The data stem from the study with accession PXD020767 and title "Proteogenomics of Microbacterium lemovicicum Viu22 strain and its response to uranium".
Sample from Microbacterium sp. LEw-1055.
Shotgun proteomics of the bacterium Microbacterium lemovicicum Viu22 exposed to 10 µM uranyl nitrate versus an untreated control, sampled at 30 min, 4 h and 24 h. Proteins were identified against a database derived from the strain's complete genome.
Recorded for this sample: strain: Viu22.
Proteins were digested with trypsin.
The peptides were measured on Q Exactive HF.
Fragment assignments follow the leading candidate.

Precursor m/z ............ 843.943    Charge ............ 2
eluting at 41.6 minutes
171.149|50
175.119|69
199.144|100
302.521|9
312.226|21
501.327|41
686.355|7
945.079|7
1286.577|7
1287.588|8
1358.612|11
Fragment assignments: 175.12: y1, 501.33: y4, 199.14: b2, 312.23: b3, 686.36: y6-17, 1287.59: y12-17, 1358.61: y13-17, 171.15: a2
Suggested sequence: VVIAGDENSVSDAVRR
How sure: good
Modifications: none | Monoisotopic mass: 1685.8697 Da | Matched intensity: 93% | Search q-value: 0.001 | Neutral mass: 1685.871 Da | Residues whose order the peaks leave open: A4-D12, A13-R15